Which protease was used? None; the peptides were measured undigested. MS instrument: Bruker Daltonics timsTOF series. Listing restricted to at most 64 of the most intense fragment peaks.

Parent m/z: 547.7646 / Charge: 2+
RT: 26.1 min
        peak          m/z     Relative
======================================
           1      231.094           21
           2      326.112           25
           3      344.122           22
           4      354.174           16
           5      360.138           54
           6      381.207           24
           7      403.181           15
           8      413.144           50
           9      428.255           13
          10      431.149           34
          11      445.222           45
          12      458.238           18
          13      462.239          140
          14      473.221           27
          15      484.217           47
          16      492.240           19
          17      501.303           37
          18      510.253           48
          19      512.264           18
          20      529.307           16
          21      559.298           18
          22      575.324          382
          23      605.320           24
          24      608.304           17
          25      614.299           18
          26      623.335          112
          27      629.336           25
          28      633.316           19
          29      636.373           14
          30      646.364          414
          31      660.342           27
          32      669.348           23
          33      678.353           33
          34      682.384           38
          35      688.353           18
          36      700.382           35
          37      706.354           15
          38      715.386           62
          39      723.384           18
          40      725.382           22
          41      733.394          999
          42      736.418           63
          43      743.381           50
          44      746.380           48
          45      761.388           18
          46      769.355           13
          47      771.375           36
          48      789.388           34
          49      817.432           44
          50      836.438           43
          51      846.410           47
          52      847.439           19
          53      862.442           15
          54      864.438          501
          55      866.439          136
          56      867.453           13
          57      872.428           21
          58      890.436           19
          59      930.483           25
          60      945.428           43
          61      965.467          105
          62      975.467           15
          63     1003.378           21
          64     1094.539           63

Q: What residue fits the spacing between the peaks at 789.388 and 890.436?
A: With a residue mass of 101.048, threonine (T) matches the gap of 101.048.

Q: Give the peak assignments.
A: 462.239 y3 +RTW, 575.324 y4 +I, 646.364 y5 +A, 733.394 y6 +S, 864.438 y7 +M, 965.467 y8 +T, 231.094 b2 +ET, 789.388 b7, 890.436 b8 +T, 445.222 y3-NH3, 629.336 y5-NH3, 715.386 y6-H2O, 846.410 y7-H2O, 344.122 b3-H2O, 431.149 b4-H2O, 771.375 b7-H2O, 872.428 b8-H2O, 761.388 a7, 862.442 a8, 428.255 internal-SAIR

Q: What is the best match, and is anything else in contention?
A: ETMSAIRTW
P(correct): 0.99

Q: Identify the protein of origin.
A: Dystrophin (DMD, P11532), residues 946 to 954.

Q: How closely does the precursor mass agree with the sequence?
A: Using the theoretical m/z of 547.7686, one obtains an error of -7.3 ppm.

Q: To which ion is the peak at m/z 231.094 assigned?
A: For m/z 231.094, the assignment is b2: the first 2 residues (ET), charge 1+.